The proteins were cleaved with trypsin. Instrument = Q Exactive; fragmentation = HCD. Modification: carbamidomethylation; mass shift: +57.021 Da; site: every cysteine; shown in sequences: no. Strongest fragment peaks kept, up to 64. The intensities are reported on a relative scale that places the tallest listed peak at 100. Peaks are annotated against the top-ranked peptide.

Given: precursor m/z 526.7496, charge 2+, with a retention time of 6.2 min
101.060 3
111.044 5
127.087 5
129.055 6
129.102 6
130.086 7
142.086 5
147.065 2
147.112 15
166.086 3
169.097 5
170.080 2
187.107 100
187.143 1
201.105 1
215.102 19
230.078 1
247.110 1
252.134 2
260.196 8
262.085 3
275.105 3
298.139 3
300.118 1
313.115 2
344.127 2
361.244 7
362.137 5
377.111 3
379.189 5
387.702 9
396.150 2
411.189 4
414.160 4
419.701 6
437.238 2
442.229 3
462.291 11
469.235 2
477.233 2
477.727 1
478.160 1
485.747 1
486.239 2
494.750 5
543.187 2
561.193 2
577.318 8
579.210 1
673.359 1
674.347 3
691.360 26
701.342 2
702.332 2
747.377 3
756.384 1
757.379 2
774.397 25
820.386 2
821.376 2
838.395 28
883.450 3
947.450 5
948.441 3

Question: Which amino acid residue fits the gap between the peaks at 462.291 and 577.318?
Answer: The spacing comes out at 115.027. That corresponds to aspartate (D), residue mass 115.027.

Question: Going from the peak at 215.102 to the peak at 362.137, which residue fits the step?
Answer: Here the gap is 147.035, a match for methionine (M) with oxidation with its residue mass of 147.035.

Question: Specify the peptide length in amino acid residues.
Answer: It has 9 residues.

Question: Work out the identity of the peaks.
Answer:
187.107: a2
838.395: y7
691.360: y6
774.397: y7-CH4SO
215.102: b2
147.112: y1
462.291: y4
387.702: y7-CH4SO^2+
577.318: y5
260.196: y2
130.086: y1-NH3
361.244: y3
129.102: y1-H2O
419.701: y7^2+
362.137: b3
494.750: precursor-CH4SO^2+
411.189: y7-NH3^2+
262.085: int(M(ox)N)
377.111: int(M(ox)ND)
298.139: b3-CH4SO
437.238: y8-CH4SO^2+
821.376: y7-NH3
820.386: y7-H2O
469.235: y8^2+
344.127: b3-H2O
247.110: int(VM(ox))
230.078: int(ND)
478.160: int(M(ox)NDT)

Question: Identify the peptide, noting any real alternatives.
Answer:
#1 DVM(ox)NDTTLK, secure

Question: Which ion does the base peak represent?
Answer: Assignment for m/z 187.107: a2, i.e. the first 2 residues (DV), charge 1+, minus CO.